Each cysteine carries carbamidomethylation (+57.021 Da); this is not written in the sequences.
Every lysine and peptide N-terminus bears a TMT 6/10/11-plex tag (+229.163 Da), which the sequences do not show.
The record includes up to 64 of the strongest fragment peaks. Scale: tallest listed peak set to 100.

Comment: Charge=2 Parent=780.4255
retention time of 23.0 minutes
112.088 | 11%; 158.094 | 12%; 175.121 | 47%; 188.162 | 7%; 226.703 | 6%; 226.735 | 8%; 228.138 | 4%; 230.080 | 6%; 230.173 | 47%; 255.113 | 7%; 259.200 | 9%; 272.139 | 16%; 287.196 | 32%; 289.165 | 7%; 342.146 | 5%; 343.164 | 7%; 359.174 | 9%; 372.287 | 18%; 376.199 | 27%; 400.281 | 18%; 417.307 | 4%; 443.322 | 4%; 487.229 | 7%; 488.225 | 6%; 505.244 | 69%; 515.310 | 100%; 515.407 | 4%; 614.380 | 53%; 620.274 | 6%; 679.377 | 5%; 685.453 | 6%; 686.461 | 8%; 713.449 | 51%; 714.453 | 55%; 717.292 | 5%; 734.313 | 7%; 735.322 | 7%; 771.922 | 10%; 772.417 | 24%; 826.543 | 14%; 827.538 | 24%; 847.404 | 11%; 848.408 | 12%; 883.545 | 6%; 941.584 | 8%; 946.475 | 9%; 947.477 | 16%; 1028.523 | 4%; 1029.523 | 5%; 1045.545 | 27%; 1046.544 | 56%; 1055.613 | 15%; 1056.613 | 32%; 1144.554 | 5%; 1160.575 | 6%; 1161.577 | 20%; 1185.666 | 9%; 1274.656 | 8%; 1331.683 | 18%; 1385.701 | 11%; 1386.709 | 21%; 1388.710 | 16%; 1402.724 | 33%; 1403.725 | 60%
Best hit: GIDVVLNDESNR (0.99)
Modified residues: only the fixed ones | Share of listed intensity explained: 57% | Bonds covered: 11 of 11 | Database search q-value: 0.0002 | Measured neutral mass: 1558.836 Da | Order not fixed by the main ion series: none
Labelled peaks:
| m/z | ion |
|---|---|
| 175.121 | y1 |
| 289.165 | y2 |
| 376.199 | y3 |
| 505.244 | y4 |
| 620.274 | y5 |
| 734.313 | y6 |
| 847.404 | y7 |
| 946.475 | y8 |
| 1045.545 | y9 |
| 1160.575 | y10 |
| 287.196 | b1 |
| 400.281 | b2 |
| 515.310 | b3 |
| 614.380 | b4 |
| 713.449 | b5 |
| 826.543 | b6 |
| 1055.613 | b8 |
| 158.094 | y1-NH3 |
| 272.139 | y2-NH3 |
| 359.174 | y3-NH3 |
| 487.229 | y4-H2O |
| 717.292 | y6-NH3 |
| 1028.523 | y9-NH3 |
| 259.200 | a1 |
| 372.287 | a2 |
| 685.453 | a5 |
| 771.922 | precursor-NH3(2+) |
| 228.138 | int(LN) |
| 230.080 | int(ND) |
| 343.164 | int(LND) |
| 112.088 | immonium R-NH3 |
| 230.173 | tag ion |
| 1029.523 | y9-NH3 isotope |

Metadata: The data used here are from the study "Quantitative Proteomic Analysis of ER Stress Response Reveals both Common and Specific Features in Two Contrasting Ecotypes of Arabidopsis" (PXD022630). The origin of the sample is Arabidopsis thaliana. Conditions of this sample: material: whole seedlings. Enzyme: trypsin. The instrument in this experiment was Q Exactive; ions were fragmented by HCD.